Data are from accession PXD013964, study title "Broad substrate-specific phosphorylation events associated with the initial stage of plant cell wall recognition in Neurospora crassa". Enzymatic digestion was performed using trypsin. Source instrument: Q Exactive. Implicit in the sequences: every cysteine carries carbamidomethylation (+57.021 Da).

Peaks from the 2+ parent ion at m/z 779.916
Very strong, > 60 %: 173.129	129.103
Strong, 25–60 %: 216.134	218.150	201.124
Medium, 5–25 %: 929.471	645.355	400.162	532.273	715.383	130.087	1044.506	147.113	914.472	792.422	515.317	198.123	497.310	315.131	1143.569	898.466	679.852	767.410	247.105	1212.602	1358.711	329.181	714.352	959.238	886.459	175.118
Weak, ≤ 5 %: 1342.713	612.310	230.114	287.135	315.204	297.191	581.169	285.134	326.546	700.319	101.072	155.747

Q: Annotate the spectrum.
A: y1 +K (147.113) | y2 +A (218.150) | y5 +ANE (532.273) | y6 +L (645.355) | y7 +F (792.422) | y8 +H (929.471) | y9 +D (1044.506) | y10 +V (1143.569) | y12 +SK (1358.711) | y12(2+) (679.852) | b2 +TV (201.124) | b5 +SKV (515.317) | b7 +DH (767.410) | b8 +F (914.472) | y1-H2O (129.103) | y1-NH3 (130.087) | y3-H2O (329.181) | b5-H2O (497.310) | a2 (173.129) | int SK-H2O (198.123) | int SK (216.134) | int HF (285.134) | int VSK-H2O (297.191) | int ANE (315.131) | int VSK (315.204) | int DHF (400.162)

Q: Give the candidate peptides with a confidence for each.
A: TVSKVDHFLANEAK
Match confidence: secure, 99%
Not ruled out: nothing close

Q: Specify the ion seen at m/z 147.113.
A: The ion y1 gives the peak at m/z 147.113; it corresponds to the last residue (K), charge 1+.

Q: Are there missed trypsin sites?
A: 1, C-terminal to K4.